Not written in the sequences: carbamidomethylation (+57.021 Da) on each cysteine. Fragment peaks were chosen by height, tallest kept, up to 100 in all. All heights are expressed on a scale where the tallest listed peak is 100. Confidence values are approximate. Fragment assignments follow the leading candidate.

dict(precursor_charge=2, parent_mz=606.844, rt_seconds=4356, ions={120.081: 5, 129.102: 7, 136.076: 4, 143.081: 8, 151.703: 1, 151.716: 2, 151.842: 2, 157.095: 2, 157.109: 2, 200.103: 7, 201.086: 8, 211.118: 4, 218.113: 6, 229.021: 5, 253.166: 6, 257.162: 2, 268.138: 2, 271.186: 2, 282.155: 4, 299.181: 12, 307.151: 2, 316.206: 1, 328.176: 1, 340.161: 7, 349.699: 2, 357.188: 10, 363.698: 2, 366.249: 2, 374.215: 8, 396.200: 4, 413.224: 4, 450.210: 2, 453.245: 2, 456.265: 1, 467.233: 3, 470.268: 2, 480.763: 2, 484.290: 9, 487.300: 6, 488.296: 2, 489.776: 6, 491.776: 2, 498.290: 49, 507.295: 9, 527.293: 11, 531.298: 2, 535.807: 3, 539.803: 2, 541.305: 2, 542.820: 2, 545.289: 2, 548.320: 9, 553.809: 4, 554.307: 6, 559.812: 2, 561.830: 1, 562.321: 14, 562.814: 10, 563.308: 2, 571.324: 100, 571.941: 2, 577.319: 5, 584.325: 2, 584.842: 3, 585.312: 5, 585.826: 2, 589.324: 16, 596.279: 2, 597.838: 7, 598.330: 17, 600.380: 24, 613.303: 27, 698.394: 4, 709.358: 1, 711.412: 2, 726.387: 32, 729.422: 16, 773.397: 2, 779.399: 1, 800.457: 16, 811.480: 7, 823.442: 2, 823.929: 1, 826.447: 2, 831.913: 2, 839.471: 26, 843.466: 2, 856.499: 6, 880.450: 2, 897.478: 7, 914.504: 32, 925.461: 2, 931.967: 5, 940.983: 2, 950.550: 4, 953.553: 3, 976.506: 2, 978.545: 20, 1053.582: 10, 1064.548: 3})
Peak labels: y2 218.113 | y3 374.215 | y4 487.300 | y5 600.380 | y6 729.422 | y7 800.457 | y8 914.504 | y9^2 535.807 | y10^2 571.324 | b2 143.081 | b3 299.181 | b4 413.224 | b6 613.303 | b7 726.387 | b7^2 363.698 | b8 839.471 | b9^2 498.290 | b10^2 562.321 | y2-18 200.103 | y2-17 201.086 | y3-17 357.188 | y4-17 470.268 | y6-18 711.412 | y8-17 897.478 | y9-17 1053.582 | y9-17^2 527.293 | y10-17^2 562.814 | b3-17 282.155 | b4-17 396.200 | b5-17 467.233 | b6-17 596.279 | b7-17 709.358 | b9-17 978.545 | b9-17^2 489.776 | b10-17^2 553.809 | a3 271.186 | a6 585.312 | a7 698.394 | a8 811.480 | prec-18^2 597.838 | prec-17^2 598.330
Peptide: AARNAELLRQA
Posterior probability: 0.99
Modified residues: none; Share of listed intensity explained: 74%; Protein match: Glial fibrillary acidic protein (GFAP, P14136); Location: 268-278; Species: Homo sapiens

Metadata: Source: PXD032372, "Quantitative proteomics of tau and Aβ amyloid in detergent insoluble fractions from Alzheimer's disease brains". Source species: Homo sapiens. Protease: Lys-N. The peptide ions were fragmented by HCD; the mass spectrometer was Orbitrap Eclipse.